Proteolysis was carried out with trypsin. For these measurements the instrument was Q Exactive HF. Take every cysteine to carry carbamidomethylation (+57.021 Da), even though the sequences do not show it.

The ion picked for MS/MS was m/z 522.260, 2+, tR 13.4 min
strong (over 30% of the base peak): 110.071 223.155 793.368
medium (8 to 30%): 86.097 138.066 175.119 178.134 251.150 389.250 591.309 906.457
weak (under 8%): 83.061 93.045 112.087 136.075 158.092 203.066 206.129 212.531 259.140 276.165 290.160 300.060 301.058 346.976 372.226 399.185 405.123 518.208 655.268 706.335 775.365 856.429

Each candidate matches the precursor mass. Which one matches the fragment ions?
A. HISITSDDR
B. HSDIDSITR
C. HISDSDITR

(C)
Matched b and y ion counts: 5 for A, 6 for B and 9 for C.

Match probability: 0.99
Assignments:
175.119	y1 +R
276.165	y2 +T
389.250	y3 +I
591.309	y5 +SD
706.335	y6 +D
793.368	y7 +S
906.457	y8 +I
251.150	b2 +HI
655.268	b6
158.092	y1-NH3
259.140	y2-NH3
372.226	y3-NH3
775.365	y7-H2O
223.155	a2
203.066	int(SD)
405.123	int(SDSD)
86.097	imm. L/I
110.071	imm. H
112.087	imm. R-NH3